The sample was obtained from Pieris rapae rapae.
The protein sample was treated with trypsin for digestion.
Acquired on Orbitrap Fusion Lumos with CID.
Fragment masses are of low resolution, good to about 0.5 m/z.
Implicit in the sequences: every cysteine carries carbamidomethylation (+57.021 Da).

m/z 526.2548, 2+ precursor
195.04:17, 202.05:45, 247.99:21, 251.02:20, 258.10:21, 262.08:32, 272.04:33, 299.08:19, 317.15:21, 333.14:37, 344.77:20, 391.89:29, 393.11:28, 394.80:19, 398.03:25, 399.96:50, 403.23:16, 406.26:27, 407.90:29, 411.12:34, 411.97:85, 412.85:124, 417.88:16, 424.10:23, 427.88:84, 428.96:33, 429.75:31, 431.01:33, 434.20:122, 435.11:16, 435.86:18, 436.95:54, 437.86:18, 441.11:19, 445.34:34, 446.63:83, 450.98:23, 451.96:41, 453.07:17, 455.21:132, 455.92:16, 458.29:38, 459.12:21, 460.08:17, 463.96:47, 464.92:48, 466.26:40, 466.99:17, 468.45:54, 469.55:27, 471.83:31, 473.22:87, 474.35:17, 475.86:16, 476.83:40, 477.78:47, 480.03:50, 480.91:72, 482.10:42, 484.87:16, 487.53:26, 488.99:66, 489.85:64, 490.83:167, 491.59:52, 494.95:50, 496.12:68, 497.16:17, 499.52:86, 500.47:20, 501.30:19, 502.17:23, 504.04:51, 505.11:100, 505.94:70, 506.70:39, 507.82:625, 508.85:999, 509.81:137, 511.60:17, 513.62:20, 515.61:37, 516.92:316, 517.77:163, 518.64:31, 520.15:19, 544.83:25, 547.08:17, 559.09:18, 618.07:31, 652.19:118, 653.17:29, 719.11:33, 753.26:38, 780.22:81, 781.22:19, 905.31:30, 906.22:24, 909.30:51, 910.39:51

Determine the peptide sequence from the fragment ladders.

The precursor is at m/z 526.2548, its charge is 2+, and its neutral mass is 1050.495 Da.

Reading the y ions from the C-terminus, with water plus a proton (19.018) as the start:
y2 262.08: +243.06 = a gap, perhaps D + K/Q, or E + N, or G + W, or R + S
y3 333.14: +71.06 = A
y4 434.20: +101.06 = T
y5 505.11: +70.91 = A
y6 652.19: +147.08 = F
y7 780.22: +128.03 = K/Q
y8 909.30: +129.08 = E
MH+ minus the last y ion: 142.20 = a gap consistent with A + A

Reading the b ions from the N-terminus, with a proton (1.007) as the start:
b? 272.04: +271.03 = a gap, perhaps D + R
b? 399.96: +127.92 = K/Q
b? 618.07: +218.11 = a gap, perhaps A + F, or A + M(+15.99), or M + S
b? 719.11: +101.04 = T
b? 905.31: +186.20 = a gap, perhaps W, or A + D, or E + G, or S + V
Going from the last b ion to the whole peptide (MH+ minus water): 128.18 = K/Q

Between the cleavages of b 905.31 and y 262.08, by the precursor mass: 114.88 = D

Putting the steps together: <142.20>E(K/Q)FATAD(K/Q). This is not a full sequence.

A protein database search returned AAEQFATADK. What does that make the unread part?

Gap 142.20 -> AA (142.074)
The whole peptide comes to 1050.498 Da, against 1050.495 measured.

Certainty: near certain
Peak labels: 262.08 -> y2; 272.04 -> b3; 333.14 -> y3; 399.96 -> b4; 434.20 -> y4; 435.11 -> y4 13C; 455.21 -> y8(2+); 490.83 -> y9(2+); 505.11 -> y5; 516.92 -> parent-H2O(2+); 618.07 -> b6; 652.19 -> y6; 653.17 -> y6 13C; 719.11 -> b7; 780.22 -> y7; 781.22 -> y7 13C; 905.31 -> b9; 909.30 -> y8